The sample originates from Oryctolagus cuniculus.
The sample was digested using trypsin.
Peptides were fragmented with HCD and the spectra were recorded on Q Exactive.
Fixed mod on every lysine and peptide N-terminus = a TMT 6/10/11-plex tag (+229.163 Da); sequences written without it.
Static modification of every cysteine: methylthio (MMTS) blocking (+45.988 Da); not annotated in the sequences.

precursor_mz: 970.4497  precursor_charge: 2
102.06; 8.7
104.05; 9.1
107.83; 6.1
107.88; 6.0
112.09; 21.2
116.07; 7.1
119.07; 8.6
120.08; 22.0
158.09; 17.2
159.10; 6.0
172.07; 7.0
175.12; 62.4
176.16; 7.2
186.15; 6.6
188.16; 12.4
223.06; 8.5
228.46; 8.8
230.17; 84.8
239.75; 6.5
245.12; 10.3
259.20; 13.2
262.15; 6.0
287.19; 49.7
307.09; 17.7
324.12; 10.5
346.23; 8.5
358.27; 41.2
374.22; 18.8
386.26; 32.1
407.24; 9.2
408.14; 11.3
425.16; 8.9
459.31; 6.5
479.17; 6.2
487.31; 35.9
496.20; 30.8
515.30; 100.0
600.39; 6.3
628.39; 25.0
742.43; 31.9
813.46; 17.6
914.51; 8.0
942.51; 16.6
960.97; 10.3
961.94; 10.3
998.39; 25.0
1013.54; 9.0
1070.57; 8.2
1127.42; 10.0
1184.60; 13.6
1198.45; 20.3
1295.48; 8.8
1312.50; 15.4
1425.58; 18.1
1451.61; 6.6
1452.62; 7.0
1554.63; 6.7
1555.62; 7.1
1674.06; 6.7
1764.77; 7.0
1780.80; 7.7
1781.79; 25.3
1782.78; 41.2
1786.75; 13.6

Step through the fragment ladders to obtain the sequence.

Precursor (2+) at m/z 970.4497: neutral mass 1938.885 Da.

Start at 19.018 (water plus a proton) and follow the y series from the C-terminus:
y1 175.12: +156.10 = R
y2 324.12: +149.00 = C(+45.99)
y3 425.16: +101.04 = T
y4 496.20: +71.04 = A
y? 998.39: +502.19 = residues left unassigned
y? 1127.42: +129.03 = E
y? 1198.45: +71.03 = A
y? 1312.50: +114.05 = N
y? 1425.58: +113.08 = L/I
y? 1554.63: +129.05 = E
Final y -> MH+: 385.26 = a gap consistent with R, or G + V, after taking off the terminal +229.16

In the b series, reading runs from the N-terminus and begins at a proton (1.007):
b1 287.19: +286.18 = G with the terminal +229.16
b2 386.26: +99.07 = V
b3 515.30: +129.04 = E
b4 628.39: +113.09 = L/I
b5 742.43: +114.04 = N
b6 813.46: +71.03 = A
b7 942.51: +129.05 = E
b8 1013.54: +71.03 = A
b9 1070.57: +57.03 = G
b10 1184.60: +114.03 = N

Joining the ladders at b 1184.60 and y 496.20: 260.10 = a gap consistent with E + M, or P + Y

Partial sequence: GVELNAEAGN{260.10}ATCR. Leu and Ile weigh the same, so both are written L.

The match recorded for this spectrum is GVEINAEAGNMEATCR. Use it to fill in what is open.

- ME: calculated 260.083, observed 260.10
The whole peptide comes to 1938.880 Da, against 1938.885 measured.

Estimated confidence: 0.99
Fragment ions: 102.06 (immonium E) | 104.05 (immonium M) | 112.09 (immonium R-17) | 158.09 (y1-17) | 172.07 (internal GN) | 175.12 (y1) | 230.17 (intact tag) | 259.20 (a1) | 287.19 (b1) | 307.09 (y2-17) | 324.12 (y2) | 358.27 (a2) | 386.26 (b2) | 408.14 (y3-17) | 425.16 (y3) | 479.17 (y4-17) | 487.31 (a3) | 496.20 (y4) | 515.30 (b3) | 600.39 (a4) | 628.39 (b4) | 742.43 (b5) | 813.46 (b6) | 914.51 (a7) | 942.51 (b7) | 961.94 (p-17(2+)) | 998.39 (y9) | 1013.54 (b8) | 1070.57 (b9) | 1127.42 (y10) | 1184.60 (b10) | 1198.45 (y11) | 1295.48 (y12-17) | 1312.50 (y12) | 1425.58 (y13) | 1554.63 (y14) | 1555.62 (y14 13C)